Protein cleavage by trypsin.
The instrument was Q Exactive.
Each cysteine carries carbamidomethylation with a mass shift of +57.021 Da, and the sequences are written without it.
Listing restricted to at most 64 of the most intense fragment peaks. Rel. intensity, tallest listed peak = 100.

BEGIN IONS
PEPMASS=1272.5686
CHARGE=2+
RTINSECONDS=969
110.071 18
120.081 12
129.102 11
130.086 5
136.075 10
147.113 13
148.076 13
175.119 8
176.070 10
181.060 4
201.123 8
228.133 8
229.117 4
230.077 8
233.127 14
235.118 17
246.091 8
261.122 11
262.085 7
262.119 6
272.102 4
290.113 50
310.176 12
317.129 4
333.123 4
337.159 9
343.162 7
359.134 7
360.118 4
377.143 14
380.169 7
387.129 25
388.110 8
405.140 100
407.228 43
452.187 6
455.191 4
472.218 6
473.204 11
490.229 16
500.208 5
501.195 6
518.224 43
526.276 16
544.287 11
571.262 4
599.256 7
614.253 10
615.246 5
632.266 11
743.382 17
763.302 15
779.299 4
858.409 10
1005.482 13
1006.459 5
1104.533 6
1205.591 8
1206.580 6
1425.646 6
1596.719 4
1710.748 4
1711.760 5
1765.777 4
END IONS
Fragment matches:
147.113  y1
310.176  y2
407.228  y3
544.287  y4
743.382  y6
858.409  y7
1005.482  y8
1205.591  y10
176.070  b1
290.113  b2
405.140  b3
518.224  b4
632.266  b5
763.302  b6
129.102  y1-H2O
130.086  y1-NH3
526.276  y4-H2O
272.102  b2-H2O
387.129  b3-H2O
388.110  b3-NH3
500.208  b4-H2O
501.195  b4-NH3
614.253  b5-H2O
148.076  a1
262.119  a2
377.143  a3
490.229  a4
201.123  internal TV
228.133  internal IN
229.117  internal DI
230.077  internal ND
233.127  internal PY-CO
235.118  internal HP
246.091  internal NM
261.122  internal PY
317.129  internal NMA
337.159  internal AQH
343.162  internal NDI
452.187  internal DAQH
110.071  imm H
120.081  imm F
136.075  imm Y
Match: [Formyl]-FNDINMANGNGYTVFDAQHPYK
Match probability: 0.85
Modified residues: formylation on the N-terminus
Molecular formula: C113H158N30O36S
Explained intensity: 84%
Backbone bonds with an ion: 14 of 21
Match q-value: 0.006
Measured neutral mass: 2543.123 Da
Stretches of unproven order: A7-Y12, T13-V14, A17-Q18